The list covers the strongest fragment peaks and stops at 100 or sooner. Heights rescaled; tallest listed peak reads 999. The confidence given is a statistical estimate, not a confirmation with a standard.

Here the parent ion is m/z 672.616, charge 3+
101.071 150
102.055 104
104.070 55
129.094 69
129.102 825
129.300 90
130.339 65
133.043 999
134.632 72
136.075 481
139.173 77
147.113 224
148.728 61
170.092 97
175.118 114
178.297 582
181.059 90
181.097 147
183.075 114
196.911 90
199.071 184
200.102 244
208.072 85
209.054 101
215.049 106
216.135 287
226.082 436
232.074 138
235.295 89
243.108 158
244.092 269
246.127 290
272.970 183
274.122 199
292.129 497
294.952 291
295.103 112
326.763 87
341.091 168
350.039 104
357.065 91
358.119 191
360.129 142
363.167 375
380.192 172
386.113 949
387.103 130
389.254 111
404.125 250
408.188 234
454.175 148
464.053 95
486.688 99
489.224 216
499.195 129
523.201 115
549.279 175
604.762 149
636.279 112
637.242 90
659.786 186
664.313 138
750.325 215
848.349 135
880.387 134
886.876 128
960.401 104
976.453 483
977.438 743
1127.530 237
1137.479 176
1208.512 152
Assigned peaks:
y1 +K 147.113
y3 +NK 389.254
y4 +C[Carbamidomethyl] 549.279
y5 +D 664.313
y7 +SE 880.387
y8 +P 977.438
y8^2 489.224
y9 +C[Carbamidomethyl] 1137.479
y10 +A 1208.512
y10^2 604.762
y12^2 +YQ 750.325
y14^2 +C[Carbamidomethyl]L 886.876
b2 +EN 244.092
b3 +C[Carbamidomethyl] 404.125
y1-H2O 129.102
y8-NH3 960.401
y11-H2O^2 659.786
b2-H2O 226.082
b3-H2O 386.113
b3-NH3 387.103
b4-H2O 499.195
a1 102.055
YQA internal 363.167
YQAC[Carbamidomethyl] internal 523.201
Q immonium 101.071
C(cam) immonium 133.043
Y immonium 136.075
Ranked matches:
1) ENC[Carbamidomethyl]LYQAC[Carbamidomethyl]PSEDC[Carbamidomethyl]NKK | 99%
Calculated monoisotopic mass: 2014.8183 Da
Matched intensity: 53%
Backbone bonds with an ion: 11 of 15
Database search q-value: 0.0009
Order not fixed by the main ion series: E1-N2, Y5-Q6, S10-E11, N14-K15

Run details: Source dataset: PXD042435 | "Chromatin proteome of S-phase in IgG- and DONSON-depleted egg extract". The biological material was derived from Xenopus laevis. Recorded for this sample: material: egg extract replicating chromatin; fraction: band 08. The enzyme used for digestion was trypsin. The measurements were made on Orbitrap Fusion Lumos.